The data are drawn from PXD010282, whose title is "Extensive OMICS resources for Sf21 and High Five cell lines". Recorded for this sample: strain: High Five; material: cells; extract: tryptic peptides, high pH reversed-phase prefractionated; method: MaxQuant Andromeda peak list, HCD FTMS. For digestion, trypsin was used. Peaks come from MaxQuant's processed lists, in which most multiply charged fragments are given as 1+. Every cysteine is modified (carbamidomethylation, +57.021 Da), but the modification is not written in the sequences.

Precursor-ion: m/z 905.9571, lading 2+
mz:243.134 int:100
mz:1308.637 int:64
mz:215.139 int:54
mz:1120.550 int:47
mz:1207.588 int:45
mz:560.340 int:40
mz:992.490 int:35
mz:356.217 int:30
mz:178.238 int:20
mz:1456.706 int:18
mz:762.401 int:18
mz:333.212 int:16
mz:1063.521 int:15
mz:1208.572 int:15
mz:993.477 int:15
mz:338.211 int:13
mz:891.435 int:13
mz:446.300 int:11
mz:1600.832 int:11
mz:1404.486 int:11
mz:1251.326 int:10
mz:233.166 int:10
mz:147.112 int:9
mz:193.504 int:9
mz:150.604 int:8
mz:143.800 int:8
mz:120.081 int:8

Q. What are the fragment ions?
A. 147.112 (y1 +K); 333.212 (y3 +SV); 446.300 (y4 +I); 560.340 (y5 +N); 762.401 (y7 +SN[Deamidated]); 891.435 (y8 +E); 992.490 (y9 +T); 1063.521 (y10 +A); 1120.550 (y11 +G); 1207.588 (y12 +S); 1308.637 (y13 +T); 243.134 (b2 +EI); 356.217 (b3 +I); 338.211 (b3-H2O); 215.139 (a2); 120.081 (Imm-F)

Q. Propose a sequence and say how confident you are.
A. EIIFTSGATESN[Deamidated]NISVK 0.90 / EIIFTSGATESNN[Deamidated]ISVK 0.10

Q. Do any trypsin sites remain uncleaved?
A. Missed sites: 0.

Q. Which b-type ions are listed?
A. b2 and b3.

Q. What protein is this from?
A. cysteine desulfurase (LOC118273453, A0A2H1VZL4, Spodoptera frugiperda), residues 119 to 135; the same sequence is also encoded elsewhere (other genes: 1).